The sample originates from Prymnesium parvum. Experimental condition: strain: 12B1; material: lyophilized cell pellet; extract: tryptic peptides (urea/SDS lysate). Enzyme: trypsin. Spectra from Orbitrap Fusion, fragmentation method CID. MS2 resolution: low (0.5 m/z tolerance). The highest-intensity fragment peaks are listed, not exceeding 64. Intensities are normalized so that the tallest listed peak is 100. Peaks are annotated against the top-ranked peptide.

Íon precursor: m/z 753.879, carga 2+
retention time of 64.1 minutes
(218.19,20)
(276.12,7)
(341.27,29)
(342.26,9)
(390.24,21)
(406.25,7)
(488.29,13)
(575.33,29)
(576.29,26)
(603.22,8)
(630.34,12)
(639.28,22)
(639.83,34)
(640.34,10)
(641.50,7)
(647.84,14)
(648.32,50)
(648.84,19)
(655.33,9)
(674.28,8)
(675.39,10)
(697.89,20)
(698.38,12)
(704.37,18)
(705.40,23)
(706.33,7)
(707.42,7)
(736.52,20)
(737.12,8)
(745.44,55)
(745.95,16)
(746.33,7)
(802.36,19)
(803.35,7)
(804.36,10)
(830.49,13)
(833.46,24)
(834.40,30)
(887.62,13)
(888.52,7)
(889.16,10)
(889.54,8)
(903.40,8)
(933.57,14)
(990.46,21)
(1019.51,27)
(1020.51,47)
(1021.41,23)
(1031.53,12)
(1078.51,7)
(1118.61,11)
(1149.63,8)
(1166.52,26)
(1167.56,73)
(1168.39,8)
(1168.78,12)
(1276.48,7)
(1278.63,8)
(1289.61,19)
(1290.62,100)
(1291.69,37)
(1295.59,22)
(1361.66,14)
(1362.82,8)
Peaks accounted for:
- 218.19: y_2
- 341.27: b_3
- 390.24: y_4
- 488.29: b_4
- 575.33: y_6
- 647.84: y_11²⁺
- 674.28: b_5
- 704.37: y_7
- 833.46: y_8
- 1019.51: y_9
- 1166.52: y_10
- 1289.61: b_11
Interpretation: IVQFWEEGKGDAK, confident, 99%
Formula: C69H103N17O21; Theoretical neutral mass: 1505.7514 Da; Matched intensity: 20%; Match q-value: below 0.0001; Observed mass: 1505.743 Da; Residues the ladder does not order: I1-V2, G8-K9, G10-D11, A12-K13